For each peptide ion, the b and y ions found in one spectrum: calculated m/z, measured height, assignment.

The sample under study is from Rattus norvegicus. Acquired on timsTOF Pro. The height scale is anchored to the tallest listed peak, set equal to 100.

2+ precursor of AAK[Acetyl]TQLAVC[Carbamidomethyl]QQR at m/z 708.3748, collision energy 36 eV
mz:303.178 | height:32 | label:y2
mz:313.187 | height:38 | label:b3
mz:414.235 | height:40 | label:b4
mz:431.236 | height:46 | label:y3
mz:542.293 | height:22 | label:b5
mz:591.267 | height:70 | label:y4
mz:655.377 | height:39 | label:b6
mz:690.335 | height:51 | label:y5
mz:726.414 | height:35 | label:b7
mz:761.372 | height:100 | label:y6
mz:825.483 | height:5 | label:b8
mz:874.456 | height:55 | label:y7
mz:985.514 | height:34 | label:b9
mz:1002.515 | height:59 | label:y8
mz:1103.563 | height:48 | label:y9
mz:1273.668 | height:6 | label:y10

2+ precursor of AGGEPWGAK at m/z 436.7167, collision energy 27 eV
mz:275.171 | height:45 | label:y3
mz:315.130 | height:28 | label:b4
mz:461.251 | height:37 | label:y4
mz:558.303 | height:40 | label:y5
mz:598.262 | height:45 | label:b6
mz:687.346 | height:9 | label:y6
mz:744.367 | height:100 | label:y7
mz:801.389 | height:43 | label:y8

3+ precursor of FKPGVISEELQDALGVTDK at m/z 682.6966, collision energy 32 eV
mz:276.171 | height:51 | label:b2
mz:363.187 | height:48 | label:y3
mz:409.716 | height:7 | label:y8^2
mz:473.746 | height:46 | label:y9^2
mz:494.261 | height:47 | label:b9^2
mz:519.277 | height:57 | label:y5
mz:530.288 | height:7 | label:y10^2
mz:632.361 | height:37 | label:y6
mz:642.397 | height:57 | label:b6
mz:703.398 | height:64 | label:y7
mz:707.864 | height:59 | label:b13^2
mz:729.429 | height:32 | label:b7
mz:764.406 | height:73 | label:b14^2
mz:792.917 | height:46 | label:b15^2
mz:818.425 | height:49 | label:y8
mz:858.472 | height:14 | label:b8
mz:885.960 | height:100 | label:y17^2
mz:946.484 | height:63 | label:y9
mz:987.515 | height:32 | label:b9
mz:1059.568 | height:34 | label:y10
mz:1100.599 | height:74 | label:b10
mz:1188.611 | height:39 | label:y11
mz:1228.657 | height:65 | label:b11
mz:1343.684 | height:54 | label:b12

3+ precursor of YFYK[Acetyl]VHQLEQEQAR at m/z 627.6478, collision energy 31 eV
mz:311.139 | height:53 | label:b2
mz:374.215 | height:38 | label:y3
mz:503.257 | height:42 | label:y4
mz:569.784 | height:50 | label:y9^2
mz:619.318 | height:85 | label:y10^2
mz:631.316 | height:22 | label:y5
mz:704.371 | height:51 | label:y11^2
mz:760.358 | height:35 | label:y6
mz:785.902 | height:100 | label:y12^2
mz:859.436 | height:30 | label:y13^2
mz:873.442 | height:15 | label:y7
mz:880.435 | height:14 | label:b6
mz:1001.501 | height:33 | label:y8
mz:1138.560 | height:7 | label:y9
mz:1237.628 | height:52 | label:y10